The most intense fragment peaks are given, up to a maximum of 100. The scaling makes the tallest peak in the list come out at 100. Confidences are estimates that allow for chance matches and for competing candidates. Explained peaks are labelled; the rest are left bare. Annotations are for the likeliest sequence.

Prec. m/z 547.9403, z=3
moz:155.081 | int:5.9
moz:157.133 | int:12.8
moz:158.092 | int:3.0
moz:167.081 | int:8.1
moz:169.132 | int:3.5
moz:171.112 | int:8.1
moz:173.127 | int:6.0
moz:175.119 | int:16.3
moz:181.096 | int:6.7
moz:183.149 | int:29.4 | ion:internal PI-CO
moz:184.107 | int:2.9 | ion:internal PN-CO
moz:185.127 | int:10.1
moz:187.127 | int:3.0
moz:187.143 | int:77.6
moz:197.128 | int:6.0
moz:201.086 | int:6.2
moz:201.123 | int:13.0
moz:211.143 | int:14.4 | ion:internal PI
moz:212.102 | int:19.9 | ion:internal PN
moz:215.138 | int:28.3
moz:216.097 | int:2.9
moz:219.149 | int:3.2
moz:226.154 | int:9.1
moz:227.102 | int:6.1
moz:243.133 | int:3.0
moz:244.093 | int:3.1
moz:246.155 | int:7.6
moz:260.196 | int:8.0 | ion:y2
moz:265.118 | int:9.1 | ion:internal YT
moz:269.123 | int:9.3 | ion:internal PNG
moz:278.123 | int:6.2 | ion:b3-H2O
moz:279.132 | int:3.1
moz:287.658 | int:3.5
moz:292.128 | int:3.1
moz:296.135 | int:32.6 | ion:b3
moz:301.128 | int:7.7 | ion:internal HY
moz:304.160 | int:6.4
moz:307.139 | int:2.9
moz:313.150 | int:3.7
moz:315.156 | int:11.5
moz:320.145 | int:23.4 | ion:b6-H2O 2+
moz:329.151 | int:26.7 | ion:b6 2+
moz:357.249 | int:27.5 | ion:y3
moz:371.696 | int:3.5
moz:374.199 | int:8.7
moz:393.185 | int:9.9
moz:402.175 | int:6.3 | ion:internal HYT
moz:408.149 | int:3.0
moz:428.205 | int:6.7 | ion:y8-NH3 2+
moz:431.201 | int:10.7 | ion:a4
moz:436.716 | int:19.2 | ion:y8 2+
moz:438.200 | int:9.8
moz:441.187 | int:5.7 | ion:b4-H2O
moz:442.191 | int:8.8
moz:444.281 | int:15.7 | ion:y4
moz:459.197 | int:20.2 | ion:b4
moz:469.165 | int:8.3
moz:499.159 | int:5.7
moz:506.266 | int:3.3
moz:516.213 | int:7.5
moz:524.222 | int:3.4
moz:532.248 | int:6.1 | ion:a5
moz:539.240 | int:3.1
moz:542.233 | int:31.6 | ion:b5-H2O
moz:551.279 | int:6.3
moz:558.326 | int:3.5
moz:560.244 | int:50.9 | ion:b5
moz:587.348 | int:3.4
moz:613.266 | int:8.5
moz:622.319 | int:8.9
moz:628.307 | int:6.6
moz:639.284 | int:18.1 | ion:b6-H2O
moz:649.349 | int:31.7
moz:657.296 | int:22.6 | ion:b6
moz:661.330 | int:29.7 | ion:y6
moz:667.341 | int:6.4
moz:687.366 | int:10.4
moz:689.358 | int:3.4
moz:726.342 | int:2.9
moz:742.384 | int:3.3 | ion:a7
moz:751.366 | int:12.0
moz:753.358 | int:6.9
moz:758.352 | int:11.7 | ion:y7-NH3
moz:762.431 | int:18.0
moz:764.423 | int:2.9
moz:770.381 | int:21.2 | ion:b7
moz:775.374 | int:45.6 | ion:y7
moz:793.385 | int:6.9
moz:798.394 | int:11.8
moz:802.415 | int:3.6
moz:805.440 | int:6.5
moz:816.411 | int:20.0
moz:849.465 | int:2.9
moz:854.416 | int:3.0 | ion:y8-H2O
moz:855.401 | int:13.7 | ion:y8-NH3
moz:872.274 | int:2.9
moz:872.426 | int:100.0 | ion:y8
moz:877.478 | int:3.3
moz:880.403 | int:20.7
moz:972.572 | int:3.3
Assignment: TGHYTPIPNGC[Carbamidomethyl]SPLK
Estimated confidence: 0.99
Modifications: carbamidomethylation on C11; Formula: C72H112N20O22S; Monoisotopic mass: 1640.7981 Da; Precursor error: +0.6 ppm; Bonds covered: 10 of 14; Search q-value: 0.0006; Order not shown by the fragments: T1-H3, G10-C11, L14-K15

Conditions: The enzyme used for digestion was trypsin. Acquisition: HCD on Q Exactive.